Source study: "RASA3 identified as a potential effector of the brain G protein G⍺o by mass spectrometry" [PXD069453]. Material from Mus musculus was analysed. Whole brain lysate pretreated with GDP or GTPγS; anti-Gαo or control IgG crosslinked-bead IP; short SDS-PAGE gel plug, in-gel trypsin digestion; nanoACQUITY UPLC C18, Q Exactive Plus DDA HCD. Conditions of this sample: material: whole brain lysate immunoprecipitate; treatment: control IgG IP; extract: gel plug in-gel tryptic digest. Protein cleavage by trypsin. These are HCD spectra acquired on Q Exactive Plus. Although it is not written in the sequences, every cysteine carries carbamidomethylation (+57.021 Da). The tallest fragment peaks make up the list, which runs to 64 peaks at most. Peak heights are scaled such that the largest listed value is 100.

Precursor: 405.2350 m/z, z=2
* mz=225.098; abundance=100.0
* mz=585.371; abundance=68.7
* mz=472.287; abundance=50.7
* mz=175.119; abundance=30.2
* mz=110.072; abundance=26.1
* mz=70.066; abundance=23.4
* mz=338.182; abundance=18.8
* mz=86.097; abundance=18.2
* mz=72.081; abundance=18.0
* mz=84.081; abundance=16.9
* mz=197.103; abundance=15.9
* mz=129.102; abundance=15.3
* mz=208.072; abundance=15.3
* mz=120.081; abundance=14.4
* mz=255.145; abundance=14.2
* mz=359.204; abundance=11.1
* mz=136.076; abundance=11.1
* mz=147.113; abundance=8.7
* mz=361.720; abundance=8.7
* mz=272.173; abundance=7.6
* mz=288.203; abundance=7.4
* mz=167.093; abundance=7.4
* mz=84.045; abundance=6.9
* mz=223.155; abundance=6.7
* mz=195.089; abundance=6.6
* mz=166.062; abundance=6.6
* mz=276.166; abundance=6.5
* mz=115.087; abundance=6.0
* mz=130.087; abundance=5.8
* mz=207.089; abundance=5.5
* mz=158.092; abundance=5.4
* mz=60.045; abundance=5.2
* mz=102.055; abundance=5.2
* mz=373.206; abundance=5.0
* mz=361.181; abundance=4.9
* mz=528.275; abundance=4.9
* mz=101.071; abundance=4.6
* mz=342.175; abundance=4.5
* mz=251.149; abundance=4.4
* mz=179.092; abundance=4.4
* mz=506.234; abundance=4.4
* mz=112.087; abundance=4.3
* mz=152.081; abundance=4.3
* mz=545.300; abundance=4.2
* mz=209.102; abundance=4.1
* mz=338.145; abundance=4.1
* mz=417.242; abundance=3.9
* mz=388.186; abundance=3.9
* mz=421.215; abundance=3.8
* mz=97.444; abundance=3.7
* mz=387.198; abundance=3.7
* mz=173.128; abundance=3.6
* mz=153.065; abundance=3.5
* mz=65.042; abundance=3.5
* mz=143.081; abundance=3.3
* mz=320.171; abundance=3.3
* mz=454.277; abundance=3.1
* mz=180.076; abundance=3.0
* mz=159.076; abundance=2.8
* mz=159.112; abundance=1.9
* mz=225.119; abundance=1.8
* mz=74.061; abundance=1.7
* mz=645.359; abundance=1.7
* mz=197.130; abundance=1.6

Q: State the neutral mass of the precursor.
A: Mass (neutral) 808.455 Da, computed as (m/z − 1.00728) × 2.

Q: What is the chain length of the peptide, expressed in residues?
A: A total of 7 residues.

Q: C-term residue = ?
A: Arginine [R].

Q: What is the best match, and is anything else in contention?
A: SHILSPR [0.85]; or SHLLSPR [0.15]

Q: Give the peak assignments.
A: 175.119 [y1]; 272.173 [y2]; 359.204 [y3]; 472.287 [y4]; 585.371 [y5]; 361.720 [y6++]; 225.098 [b2]; 338.182 [b3]; 158.092 [y1-NH3]; 255.145 [y2-NH3]; 342.175 [y3-NH3]; 454.277 [y4-H2O]; 207.089 [b2-H2O]; 320.171 [b3-H2O]; 60.045 [a1]; 197.103 [a2]; 223.155 [int. HI-CO]; 251.149 [int. HI]; 70.066 [P immonium]; 86.097 [L/I immonium]; 110.072 [H immonium]; 112.087 [R-NH3 immonium]

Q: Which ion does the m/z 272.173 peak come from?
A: Peak at m/z 272.173, assigned y2: the last 2 residues (PR), charge 1+.

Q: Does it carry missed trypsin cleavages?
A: No missed cleavages.

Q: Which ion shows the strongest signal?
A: What appears at m/z 225.098 is b2, namely the first 2 residues (SH), charge 1+.

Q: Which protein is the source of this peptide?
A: Neurabin-1 (Ppp1r9a, H3BJD6), residues 335 to 341; the same sequence is also encoded elsewhere (other genes: 1).